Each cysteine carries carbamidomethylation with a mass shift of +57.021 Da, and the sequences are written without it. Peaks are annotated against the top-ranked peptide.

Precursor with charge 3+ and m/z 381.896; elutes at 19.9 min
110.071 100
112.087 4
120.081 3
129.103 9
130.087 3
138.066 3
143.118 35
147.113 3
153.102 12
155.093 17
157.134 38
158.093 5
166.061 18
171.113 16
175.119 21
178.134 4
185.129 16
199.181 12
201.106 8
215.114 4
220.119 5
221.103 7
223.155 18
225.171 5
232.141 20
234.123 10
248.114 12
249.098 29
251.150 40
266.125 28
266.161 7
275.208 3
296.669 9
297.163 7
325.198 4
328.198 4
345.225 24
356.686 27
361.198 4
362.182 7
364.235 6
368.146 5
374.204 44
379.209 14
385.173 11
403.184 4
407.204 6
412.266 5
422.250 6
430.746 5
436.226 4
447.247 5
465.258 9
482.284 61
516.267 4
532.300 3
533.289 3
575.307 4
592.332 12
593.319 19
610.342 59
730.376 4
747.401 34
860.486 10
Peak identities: y(1) 175.12, y(2) 232.14, y(3) 345.23, y(4) 482.28, y(5) 610.34, y(6) 747.40, y(6)++ 374.20, y(7) 860.49, y(7)++ 430.75, b(2) 171.11, y(1)-NH3 158.09, y(2)-NH3 215.11, y(3)-NH3 328.20, y(4)-NH3 465.26, y(5)-NH3 593.32, y(5)-NH3++ 297.16, y(6)-NH3 730.38, b(2)-H2O 153.10, a(2) 143.12, internal-AI-CO 157.13, internal-AI 185.13, internal-IH-CO 223.16, internal-IH 251.15, internal-HQ 266.13, internal-IIH 364.24, internal-IHQ 379.21, internal-HQH 403.18, internal-IHQH 516.27, Imm-H 110.07, Imm-R-NH3 112.09
Candidate: VAIIHQHLGR (confidence 99%)
Theoretical neutral mass: 1142.6673 Da
Backbone bonds with an ion: 8 of 9

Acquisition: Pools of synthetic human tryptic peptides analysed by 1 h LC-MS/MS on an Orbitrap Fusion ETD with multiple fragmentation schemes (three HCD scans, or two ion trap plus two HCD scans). Experimental condition: run type: standard. The technique used to fragment the peptides was HCD. The sample consists of synthetic peptides.